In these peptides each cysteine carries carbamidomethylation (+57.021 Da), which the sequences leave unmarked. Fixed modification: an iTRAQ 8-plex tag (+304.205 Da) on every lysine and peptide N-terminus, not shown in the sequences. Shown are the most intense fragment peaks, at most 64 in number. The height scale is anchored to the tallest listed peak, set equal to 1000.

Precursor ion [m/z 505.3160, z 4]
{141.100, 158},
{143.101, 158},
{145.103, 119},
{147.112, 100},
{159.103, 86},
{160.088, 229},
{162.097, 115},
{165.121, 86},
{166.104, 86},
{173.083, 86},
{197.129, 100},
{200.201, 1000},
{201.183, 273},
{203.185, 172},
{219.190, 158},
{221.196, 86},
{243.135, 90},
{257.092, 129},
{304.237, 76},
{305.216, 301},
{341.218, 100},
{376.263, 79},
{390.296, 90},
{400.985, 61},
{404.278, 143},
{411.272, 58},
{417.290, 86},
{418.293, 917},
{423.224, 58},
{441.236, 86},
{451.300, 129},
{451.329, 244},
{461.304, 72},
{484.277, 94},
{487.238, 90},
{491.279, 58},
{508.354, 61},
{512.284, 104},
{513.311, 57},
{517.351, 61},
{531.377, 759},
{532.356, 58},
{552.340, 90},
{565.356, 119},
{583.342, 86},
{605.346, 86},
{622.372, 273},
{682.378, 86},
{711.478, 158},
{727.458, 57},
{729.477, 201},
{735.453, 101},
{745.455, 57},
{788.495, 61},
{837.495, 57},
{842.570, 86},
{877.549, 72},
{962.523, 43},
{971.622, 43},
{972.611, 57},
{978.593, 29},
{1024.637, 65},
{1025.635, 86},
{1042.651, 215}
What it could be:
#1 ILPTLEAVAALGNK (prob. 0.99)
Elemental formula: C78[13C]14H160N22[15N]2O25
Precursor mass error: -2.4 ppm
Matched intensity: 35%
Cleavages seen: 10 of 13
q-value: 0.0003
Protein match: Interleukin enhancer-binding factor 2 (Ilf2, Q9CXY6)
Order not fixed by the main ion series: P3-T4, N13-K14
Fragment assignments:
mz,ion
565.356,y2
622.372,y3
735.453,y4
877.549,y6
418.293,b1
531.377,b2
729.477,b4
842.570,b5
971.622,b6
1042.651,b7
605.346,y3-NH3
711.478,b4-H2O
1024.637,b7-H2O
390.296,a1

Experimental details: The sample material stems from Mus musculus. Conditions of this sample: material: cultured fibroblast cells; time: 24 h treatment; medium: DMEM with 10% fetal bovine serum; mixed in run: normal NIH-3T3 and Ras-transformed NIH-3T3 cells treated with vehicle (DMSO), geldanamycin, PU-H71 or pochoxime A. Peptides were produced with trypsin as the protease. MS/MS acquired on TripleTOF 5600.